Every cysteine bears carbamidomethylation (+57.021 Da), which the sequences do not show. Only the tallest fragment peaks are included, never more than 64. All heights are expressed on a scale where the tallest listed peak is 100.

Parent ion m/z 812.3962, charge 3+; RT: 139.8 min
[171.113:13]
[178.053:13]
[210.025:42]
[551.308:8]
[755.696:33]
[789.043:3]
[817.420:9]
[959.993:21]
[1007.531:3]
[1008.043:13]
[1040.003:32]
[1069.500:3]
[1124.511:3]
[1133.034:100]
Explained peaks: 551.308 (y9²⁺), 817.420 (y13²⁺), 959.993 (y16²⁺), 1040.003 (y17²⁺), 1133.034 (y19²⁺), 755.696 (y19³⁺), 171.113 (b2), 1124.511 (y19-NH3²⁺)
Proposed peptides:
1. AVGECGLDFNRDFSPRPLQEK: 90%
Calculated mass: 2434.1699 Da
Mass error: -1.3 ppm
Cleavages seen: 5 of 20
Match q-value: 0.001
Protein match: Mg-dependent cytoplasmic DNase / RNase (tatD, Q88KH9)
Residues: 94-114
Organism: Pseudomonas putida

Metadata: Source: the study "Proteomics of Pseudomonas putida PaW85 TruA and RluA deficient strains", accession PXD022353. Sample origin: Pseudomonas putida KT2440. Cleaved with trypsin. The peptides were measured on LTQ Orbitrap XL.